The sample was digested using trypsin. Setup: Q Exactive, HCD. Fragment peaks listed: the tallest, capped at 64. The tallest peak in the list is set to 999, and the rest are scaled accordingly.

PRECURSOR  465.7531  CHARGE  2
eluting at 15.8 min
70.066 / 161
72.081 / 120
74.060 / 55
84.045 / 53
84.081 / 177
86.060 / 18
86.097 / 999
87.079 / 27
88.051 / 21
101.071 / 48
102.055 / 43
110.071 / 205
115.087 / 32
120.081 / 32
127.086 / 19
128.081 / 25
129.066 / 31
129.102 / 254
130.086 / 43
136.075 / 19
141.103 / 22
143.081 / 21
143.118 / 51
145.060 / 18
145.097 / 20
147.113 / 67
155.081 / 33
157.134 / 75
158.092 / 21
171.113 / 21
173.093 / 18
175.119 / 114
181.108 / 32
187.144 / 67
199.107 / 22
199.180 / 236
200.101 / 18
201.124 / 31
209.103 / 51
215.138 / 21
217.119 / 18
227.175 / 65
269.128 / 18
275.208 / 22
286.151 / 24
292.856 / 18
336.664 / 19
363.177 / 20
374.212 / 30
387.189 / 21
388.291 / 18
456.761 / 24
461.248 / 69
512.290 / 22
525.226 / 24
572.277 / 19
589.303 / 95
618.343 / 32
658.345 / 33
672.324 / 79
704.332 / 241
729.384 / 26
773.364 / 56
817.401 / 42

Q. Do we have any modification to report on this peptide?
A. No, there is none to report.

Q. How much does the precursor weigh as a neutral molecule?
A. By the relation M = (m/z − 1.00728) × 2, M is 929.492 Da.

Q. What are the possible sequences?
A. LLDQSAQR
Confidence: firm, 99%

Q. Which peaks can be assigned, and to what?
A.
* 84.045 = Imm-Q-17
* 86.097 = Imm-L/I
* 101.071 = Imm-Q
* 158.092 = y1-17
* 175.119 = y1
* 199.180 = a2
* 200.101 = internal AQ
* 227.175 = b2
* 286.151 = y2-17
* 374.212 = y3
* 461.248 = y4
* 572.277 = y5-17
* 589.303 = y5
* 704.332 = y6
* 817.401 = y7